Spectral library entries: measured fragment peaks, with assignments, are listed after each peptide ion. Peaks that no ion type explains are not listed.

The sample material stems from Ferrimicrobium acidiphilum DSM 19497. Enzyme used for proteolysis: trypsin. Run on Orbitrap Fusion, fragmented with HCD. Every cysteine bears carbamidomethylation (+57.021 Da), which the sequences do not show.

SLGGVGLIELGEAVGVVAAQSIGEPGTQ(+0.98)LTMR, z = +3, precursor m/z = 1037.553
Masse 452.727, Int. 6 y8++
Masse 453.242, Int. 6 b6-H2O
Masse 566.335, Int. 9 b7-H2O
Masse 584.342, Int. 10 b7
Masse 697.434, Int. 9 b8
Masse 826.464, Int. 6 b9
Masse 904.460, Int. 100 y8
Masse 939.547, Int. 6 b10
Masse 996.554, Int. 6 b11
Masse 1033.502, Int. 22 y9
Masse 1090.522, Int. 74 y10
Masse 1196.640, Int. 9 b13
Masse 1203.599, Int. 20 y11
Masse 1290.639, Int. 23 y12
Masse 1295.725, Int. 12 b14
Masse 1352.741, Int. 9 b15
Masse 1353.743, Int. 10 b15 13C
Masse 1418.683, Int. 10 y13
Masse 1451.834, Int. 8 b16
Masse 1489.729, Int. 9 y14
How sure: 0.90